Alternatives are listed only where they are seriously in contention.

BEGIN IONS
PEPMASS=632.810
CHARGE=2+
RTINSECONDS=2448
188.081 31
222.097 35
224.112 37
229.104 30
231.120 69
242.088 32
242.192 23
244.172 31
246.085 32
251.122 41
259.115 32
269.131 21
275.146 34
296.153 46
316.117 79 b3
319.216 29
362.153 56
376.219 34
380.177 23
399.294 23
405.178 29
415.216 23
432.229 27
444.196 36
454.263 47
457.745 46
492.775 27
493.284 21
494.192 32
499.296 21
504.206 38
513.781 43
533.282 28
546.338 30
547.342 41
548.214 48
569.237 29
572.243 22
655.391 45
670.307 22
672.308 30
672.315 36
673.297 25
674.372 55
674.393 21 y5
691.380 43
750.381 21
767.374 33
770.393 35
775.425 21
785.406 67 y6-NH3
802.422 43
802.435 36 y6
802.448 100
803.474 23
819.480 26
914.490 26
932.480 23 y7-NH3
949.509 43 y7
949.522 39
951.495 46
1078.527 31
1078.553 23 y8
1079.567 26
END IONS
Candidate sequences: {"DAEFQERLKE": "80%"}

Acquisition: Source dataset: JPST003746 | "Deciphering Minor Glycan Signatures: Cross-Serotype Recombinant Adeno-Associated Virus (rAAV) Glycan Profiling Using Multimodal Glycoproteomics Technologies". Recorded for this sample: organism: adeno-associated virus (recombinant vector); strain: AAV serotype 9; material: purified recombinant AAV vector preparation. Digestion protease: Asp-N. Note that the instrument was timsTOF fleX MALDI-2.